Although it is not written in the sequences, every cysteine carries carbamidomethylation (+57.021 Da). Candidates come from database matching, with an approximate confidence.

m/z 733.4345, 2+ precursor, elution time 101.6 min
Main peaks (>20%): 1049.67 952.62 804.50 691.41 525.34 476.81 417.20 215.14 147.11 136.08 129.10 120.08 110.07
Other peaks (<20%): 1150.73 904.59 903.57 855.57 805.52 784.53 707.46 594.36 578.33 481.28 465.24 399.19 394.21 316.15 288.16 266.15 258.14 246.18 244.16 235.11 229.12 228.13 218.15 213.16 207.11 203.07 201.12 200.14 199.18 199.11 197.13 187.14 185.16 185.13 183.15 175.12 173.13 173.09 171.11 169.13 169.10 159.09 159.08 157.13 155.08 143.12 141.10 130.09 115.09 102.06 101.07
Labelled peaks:
y1-H2O	129.10
y1-NH3	130.09
internal-PA-CO	141.10
y1	147.11
internal-AI-CO	157.13
internal-PA	169.10
internal-TP-CO	171.11
internal-AI	185.13
internal-IV-CO	185.16
internal-IT-CO	187.14
internal-IT-H2O	197.13
internal-TP	199.11
internal-DI-CO	201.12
b2	203.07
internal-IV	213.16
internal-IT	215.14
internal-DI	229.12
y2	246.18
internal-PPA	266.15
a3	288.16
b3	316.15
internal-PPAGA	394.21
b4-H2O	399.19
b4	417.20
internal-PPAGAA	465.24
y10++	476.81
internal-PAGAAI	481.28
y11++	525.34
y8	784.53
y9	855.57
y10	952.62
y11	1049.67
Interpretation: SDITPPAGAAILIVK - near certain, 99%
Modifications: none
Theoretical neutral mass: 1464.8552 Da
Share of listed intensity explained: 62%
Bonds covered: 8 of 14
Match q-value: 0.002
Neutral mass: 1464.854 Da

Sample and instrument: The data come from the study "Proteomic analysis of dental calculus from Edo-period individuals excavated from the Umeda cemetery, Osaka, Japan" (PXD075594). Digestion of the proteins employed trypsin. Instrument: Q Exactive Plus; fragmentation: HCD.